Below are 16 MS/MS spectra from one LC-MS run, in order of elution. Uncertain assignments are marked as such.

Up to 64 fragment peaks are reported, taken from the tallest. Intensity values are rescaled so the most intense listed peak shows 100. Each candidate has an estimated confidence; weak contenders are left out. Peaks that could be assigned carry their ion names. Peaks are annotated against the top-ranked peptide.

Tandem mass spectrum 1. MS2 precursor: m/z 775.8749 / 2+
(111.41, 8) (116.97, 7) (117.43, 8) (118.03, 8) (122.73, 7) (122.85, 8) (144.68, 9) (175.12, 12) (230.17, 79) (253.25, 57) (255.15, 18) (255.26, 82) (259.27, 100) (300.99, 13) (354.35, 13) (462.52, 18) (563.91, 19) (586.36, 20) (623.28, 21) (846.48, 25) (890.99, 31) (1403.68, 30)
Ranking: not identified

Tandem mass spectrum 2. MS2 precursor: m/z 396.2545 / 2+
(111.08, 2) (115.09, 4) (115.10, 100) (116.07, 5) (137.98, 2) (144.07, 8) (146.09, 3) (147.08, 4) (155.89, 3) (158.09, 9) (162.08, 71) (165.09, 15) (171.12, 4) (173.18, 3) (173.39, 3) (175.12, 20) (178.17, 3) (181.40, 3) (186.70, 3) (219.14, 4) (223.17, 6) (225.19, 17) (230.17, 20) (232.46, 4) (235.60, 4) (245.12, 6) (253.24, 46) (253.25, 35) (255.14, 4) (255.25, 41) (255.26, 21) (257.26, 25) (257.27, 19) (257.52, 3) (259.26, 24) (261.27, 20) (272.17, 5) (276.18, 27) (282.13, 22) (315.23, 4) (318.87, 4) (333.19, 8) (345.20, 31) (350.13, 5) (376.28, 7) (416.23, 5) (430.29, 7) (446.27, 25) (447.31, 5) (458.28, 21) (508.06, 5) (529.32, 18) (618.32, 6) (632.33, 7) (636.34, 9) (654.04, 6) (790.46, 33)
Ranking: unidentified

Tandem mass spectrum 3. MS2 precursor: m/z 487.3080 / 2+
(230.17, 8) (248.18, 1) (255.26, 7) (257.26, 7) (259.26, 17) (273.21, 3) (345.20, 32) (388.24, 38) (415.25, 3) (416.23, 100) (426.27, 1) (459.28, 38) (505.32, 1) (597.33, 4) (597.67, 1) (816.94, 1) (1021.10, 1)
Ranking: unassigned

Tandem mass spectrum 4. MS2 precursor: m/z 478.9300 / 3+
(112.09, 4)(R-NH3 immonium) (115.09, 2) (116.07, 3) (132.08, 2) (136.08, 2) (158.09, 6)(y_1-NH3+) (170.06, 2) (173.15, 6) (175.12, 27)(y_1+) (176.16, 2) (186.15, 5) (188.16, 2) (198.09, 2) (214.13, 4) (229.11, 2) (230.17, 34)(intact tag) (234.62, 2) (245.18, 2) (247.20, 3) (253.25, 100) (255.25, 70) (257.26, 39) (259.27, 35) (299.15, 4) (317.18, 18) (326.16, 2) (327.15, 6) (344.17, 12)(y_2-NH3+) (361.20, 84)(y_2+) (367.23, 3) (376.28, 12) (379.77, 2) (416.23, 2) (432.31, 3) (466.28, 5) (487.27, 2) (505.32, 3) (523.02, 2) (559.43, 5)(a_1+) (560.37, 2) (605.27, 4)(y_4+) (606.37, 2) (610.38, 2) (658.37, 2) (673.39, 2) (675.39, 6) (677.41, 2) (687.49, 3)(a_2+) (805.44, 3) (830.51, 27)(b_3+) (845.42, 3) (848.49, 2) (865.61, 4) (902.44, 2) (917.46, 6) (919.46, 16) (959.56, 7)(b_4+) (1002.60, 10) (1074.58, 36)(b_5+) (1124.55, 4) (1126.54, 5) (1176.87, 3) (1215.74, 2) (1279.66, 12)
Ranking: {"[TMT6plex]-K[TMT6plex]QDEDWR": 0.55}

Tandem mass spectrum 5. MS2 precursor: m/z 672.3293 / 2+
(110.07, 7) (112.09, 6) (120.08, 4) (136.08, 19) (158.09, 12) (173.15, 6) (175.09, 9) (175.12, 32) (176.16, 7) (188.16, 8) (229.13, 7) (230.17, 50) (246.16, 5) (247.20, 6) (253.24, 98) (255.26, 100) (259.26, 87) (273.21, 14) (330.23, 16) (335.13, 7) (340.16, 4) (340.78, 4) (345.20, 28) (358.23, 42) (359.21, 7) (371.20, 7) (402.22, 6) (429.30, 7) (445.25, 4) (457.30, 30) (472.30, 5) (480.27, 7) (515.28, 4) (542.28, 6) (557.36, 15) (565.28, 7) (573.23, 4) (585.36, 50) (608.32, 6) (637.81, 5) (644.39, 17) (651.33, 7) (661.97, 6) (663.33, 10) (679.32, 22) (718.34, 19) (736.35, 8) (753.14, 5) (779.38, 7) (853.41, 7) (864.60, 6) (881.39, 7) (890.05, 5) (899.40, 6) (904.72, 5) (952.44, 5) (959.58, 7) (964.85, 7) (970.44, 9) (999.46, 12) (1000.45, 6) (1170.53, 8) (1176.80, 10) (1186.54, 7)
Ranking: not identified

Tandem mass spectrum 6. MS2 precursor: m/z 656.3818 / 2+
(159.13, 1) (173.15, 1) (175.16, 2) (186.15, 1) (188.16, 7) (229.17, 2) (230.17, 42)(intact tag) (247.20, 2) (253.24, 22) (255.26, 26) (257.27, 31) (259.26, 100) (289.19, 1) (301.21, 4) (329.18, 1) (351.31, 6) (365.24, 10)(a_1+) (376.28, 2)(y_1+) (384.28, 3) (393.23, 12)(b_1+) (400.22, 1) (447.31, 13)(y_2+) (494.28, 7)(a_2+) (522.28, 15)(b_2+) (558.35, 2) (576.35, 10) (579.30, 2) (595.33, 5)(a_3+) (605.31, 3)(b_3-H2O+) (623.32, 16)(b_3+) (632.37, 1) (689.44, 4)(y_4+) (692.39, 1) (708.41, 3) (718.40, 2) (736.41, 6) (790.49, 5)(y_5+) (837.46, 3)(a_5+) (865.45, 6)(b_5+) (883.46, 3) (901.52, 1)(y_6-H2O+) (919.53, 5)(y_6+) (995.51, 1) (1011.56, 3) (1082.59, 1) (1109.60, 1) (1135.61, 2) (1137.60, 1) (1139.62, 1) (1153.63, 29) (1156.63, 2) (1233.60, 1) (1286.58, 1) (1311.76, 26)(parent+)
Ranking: {"[TMT6plex]-YETELAK[TMT6plex]": 0.25, "[TMT6plex]-YEETLAK[TMT6plex]": 0.10}
The order of two neighbouring residues is in doubt.

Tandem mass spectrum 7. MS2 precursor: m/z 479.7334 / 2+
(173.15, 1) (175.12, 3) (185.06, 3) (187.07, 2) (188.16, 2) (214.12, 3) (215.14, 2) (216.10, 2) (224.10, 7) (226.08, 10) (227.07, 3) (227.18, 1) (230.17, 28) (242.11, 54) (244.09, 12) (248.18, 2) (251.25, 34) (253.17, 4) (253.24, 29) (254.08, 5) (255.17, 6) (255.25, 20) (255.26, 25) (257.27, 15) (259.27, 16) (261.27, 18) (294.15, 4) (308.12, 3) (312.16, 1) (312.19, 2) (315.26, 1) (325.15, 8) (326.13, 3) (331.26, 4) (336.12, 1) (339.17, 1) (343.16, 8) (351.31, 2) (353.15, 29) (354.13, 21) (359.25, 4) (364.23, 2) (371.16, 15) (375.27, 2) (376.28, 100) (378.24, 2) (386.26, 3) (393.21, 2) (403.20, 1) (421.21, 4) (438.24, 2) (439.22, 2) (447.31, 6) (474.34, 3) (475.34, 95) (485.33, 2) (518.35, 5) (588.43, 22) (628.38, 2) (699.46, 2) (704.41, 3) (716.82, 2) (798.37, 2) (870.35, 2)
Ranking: not identified

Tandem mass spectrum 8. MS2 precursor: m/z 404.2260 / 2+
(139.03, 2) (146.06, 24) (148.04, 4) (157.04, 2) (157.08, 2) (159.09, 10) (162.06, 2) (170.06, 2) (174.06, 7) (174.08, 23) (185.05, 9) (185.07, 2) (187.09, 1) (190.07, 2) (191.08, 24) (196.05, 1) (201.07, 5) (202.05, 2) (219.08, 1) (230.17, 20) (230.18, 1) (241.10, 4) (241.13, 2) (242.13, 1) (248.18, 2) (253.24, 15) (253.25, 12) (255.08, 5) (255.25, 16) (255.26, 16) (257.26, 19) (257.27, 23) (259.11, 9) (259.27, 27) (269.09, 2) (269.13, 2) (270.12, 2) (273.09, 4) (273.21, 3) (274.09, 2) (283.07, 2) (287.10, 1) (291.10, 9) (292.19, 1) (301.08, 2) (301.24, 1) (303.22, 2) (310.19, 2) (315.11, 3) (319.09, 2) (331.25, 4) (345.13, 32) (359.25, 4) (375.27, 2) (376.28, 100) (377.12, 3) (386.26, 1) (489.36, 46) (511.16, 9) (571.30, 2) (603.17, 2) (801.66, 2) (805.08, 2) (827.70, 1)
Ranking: not identified

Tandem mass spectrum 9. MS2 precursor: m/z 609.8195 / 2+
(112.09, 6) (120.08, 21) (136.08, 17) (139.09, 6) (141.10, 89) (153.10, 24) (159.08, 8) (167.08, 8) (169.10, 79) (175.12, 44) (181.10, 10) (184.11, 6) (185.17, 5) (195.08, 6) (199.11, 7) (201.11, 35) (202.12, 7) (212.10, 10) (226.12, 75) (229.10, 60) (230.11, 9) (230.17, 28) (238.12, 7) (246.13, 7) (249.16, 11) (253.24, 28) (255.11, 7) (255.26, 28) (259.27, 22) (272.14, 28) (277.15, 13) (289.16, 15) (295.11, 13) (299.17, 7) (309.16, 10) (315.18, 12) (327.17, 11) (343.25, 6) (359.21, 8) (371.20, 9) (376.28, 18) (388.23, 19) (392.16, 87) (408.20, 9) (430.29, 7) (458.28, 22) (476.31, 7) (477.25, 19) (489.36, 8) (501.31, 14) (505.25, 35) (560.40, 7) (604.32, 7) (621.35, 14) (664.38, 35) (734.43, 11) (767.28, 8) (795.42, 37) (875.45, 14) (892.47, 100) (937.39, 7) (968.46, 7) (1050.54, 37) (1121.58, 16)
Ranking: not identified

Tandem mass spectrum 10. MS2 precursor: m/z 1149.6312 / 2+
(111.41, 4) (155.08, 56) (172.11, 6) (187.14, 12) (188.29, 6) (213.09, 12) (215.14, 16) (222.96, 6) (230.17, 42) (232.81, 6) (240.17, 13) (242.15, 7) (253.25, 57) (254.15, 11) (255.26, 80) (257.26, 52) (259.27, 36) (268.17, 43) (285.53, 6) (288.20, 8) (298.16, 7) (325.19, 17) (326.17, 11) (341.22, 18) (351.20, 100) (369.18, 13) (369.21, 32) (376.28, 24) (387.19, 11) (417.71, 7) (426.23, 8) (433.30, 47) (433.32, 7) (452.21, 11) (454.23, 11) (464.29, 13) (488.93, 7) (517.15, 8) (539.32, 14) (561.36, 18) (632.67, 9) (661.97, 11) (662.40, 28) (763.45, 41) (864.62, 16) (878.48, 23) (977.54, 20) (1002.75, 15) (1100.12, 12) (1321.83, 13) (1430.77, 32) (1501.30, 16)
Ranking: not identified

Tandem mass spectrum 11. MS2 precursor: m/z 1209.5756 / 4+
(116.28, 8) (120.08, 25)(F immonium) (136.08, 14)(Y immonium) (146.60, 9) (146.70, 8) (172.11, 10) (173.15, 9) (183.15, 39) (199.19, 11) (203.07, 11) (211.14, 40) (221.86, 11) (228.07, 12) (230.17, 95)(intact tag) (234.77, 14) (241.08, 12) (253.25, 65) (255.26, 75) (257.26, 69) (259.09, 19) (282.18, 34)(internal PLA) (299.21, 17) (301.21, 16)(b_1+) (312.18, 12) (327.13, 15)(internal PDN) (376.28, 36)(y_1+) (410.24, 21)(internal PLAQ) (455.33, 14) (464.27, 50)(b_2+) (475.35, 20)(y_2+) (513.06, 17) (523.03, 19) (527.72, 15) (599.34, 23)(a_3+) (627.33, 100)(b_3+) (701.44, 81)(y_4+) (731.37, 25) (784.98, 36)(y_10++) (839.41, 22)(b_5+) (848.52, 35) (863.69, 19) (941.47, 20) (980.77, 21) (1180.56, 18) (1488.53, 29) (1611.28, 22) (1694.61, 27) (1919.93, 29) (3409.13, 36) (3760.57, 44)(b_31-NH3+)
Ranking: {"[TMT6plex]-AYYPDNEYSDEDDFSDSDEEEIPLAQPIENGK[TMT6plex]PEVK[TMT6plex]": 0.60}

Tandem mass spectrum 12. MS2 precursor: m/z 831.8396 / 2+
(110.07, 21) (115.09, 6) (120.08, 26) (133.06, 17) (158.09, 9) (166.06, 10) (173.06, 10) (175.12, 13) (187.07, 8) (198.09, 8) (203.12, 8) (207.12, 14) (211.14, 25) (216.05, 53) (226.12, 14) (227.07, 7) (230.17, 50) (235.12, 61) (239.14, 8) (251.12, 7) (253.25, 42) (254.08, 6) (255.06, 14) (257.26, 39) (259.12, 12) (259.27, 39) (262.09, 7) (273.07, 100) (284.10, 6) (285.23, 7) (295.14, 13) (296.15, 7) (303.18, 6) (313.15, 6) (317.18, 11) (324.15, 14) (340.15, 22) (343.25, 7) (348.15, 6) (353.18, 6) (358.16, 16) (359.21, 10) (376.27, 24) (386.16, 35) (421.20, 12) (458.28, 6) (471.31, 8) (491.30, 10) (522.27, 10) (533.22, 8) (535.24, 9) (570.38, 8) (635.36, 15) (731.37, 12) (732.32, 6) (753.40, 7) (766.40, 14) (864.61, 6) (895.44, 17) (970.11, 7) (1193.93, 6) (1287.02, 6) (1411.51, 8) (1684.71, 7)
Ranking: unassigned

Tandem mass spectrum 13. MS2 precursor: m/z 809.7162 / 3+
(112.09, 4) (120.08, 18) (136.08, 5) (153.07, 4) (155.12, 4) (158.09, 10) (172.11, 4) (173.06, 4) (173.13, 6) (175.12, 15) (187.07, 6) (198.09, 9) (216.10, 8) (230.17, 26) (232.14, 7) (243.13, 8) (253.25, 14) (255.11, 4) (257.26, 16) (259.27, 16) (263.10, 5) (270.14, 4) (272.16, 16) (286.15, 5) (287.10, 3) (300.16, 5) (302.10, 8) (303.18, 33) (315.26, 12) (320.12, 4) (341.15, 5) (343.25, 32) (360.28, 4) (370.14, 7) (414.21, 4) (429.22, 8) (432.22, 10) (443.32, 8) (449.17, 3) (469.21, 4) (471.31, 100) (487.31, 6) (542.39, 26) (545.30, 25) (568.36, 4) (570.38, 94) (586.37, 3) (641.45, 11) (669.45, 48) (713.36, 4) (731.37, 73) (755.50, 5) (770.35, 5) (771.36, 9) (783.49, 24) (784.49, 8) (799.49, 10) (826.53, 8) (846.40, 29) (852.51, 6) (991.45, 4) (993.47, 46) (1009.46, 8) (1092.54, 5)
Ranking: no peptide assigned

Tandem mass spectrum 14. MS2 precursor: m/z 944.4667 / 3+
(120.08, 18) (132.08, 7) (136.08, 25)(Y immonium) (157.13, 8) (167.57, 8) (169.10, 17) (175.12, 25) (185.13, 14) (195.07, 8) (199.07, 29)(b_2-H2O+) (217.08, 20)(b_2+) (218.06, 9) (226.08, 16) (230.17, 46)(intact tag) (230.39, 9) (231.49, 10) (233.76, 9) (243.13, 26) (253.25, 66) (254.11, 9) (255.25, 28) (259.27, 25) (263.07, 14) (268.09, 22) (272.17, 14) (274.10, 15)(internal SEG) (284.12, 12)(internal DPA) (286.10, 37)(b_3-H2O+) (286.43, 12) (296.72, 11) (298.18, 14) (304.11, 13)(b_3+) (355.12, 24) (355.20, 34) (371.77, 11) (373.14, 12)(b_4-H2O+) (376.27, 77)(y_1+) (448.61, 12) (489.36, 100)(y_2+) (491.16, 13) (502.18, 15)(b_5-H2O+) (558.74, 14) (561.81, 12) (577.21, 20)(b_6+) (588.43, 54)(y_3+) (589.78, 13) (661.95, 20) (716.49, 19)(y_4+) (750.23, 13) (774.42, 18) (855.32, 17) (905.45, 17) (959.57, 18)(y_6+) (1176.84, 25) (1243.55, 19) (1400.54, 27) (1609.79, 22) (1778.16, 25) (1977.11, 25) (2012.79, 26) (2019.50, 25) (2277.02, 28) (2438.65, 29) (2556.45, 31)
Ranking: {"[Acetyl]-SSSSEGYAIELYM[Oxidation]DPALENQVLK[TMT6plex]": 0.90}
Modifications: acetylation on the N-terminus, oxidation on M13 and a TMT 6/10/11-plex tag on K23
Cleavages seen: 8 of 22

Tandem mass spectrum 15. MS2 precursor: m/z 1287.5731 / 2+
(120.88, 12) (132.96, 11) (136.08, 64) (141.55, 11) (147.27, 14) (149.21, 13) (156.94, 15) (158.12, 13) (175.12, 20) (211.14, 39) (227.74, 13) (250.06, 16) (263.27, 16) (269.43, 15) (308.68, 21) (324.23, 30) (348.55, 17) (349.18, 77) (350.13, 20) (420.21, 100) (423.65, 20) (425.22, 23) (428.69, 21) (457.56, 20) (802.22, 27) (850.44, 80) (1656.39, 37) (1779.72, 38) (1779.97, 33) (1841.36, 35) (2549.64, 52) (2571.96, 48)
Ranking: no reliable match

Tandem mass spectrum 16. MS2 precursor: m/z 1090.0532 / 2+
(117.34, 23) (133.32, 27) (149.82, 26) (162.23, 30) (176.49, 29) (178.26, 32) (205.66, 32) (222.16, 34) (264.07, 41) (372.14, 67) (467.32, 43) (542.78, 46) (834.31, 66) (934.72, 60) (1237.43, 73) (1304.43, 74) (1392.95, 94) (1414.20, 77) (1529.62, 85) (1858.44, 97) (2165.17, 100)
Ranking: unknown

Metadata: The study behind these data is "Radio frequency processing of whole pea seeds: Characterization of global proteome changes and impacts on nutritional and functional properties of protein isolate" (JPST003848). The sample analysed here came from Lathyrus oleraceus subsp. oleraceus. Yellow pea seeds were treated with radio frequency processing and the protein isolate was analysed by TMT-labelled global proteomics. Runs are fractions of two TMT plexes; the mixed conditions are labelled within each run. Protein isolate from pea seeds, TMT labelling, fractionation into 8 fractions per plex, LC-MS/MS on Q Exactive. Recorded for this sample: material: seed protein isolate. For digestion, trypsin was used. Analysis was carried out on Q Exactive.